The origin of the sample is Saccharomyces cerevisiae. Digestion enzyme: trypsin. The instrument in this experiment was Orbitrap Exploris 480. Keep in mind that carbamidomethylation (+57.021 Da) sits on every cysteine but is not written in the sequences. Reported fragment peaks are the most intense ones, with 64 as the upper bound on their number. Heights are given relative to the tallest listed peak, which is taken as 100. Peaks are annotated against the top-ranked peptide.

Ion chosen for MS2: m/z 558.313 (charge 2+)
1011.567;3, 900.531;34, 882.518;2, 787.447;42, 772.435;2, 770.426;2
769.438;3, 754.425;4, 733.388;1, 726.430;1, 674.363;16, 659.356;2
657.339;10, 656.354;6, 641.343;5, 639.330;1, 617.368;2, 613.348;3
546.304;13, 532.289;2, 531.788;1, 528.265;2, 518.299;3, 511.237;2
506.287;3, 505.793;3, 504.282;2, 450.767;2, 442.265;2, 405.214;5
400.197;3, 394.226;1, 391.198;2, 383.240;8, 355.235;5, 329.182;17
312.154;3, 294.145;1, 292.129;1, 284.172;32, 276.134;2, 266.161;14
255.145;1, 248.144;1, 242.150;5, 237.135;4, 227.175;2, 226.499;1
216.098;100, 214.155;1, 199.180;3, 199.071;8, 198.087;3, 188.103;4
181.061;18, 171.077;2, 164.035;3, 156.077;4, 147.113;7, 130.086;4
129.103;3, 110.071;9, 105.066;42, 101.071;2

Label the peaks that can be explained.
216.098 b2, 787.447 y6, 900.531 y7, 284.172 y2, 329.182 b3, 674.363 y5, 266.161 y2-18, 546.304 y4, 657.339 y5-17, 110.071 Imm-H, 383.240 y3, 199.071 b2-17, 147.113 y1, 355.235 internal-QIL, 405.214 internal-LQY, 242.150 internal-QI, 130.086 y1-17, 188.103 a2, 237.135 internal-VH, 129.103 y1-18, 518.299 internal-ILQY, 506.287 y8-17(2+), 400.197 internal-YVH, 199.180 internal-IL-28, 1011.567 y8-17, 312.154 b3-17, 198.087 b2-18, 504.282 internal-LQYV, 442.265 b4, 101.071 Imm-Q, 227.175 internal-IL, 450.767 y7(2+), 770.426 y6-17, 391.198 internal-QYV, 394.226 y6(2+), 214.155 internal-QI-28, 292.129 internal-QY, 733.388 b6

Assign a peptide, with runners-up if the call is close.
1) SQILQYVHK (confidence 99%)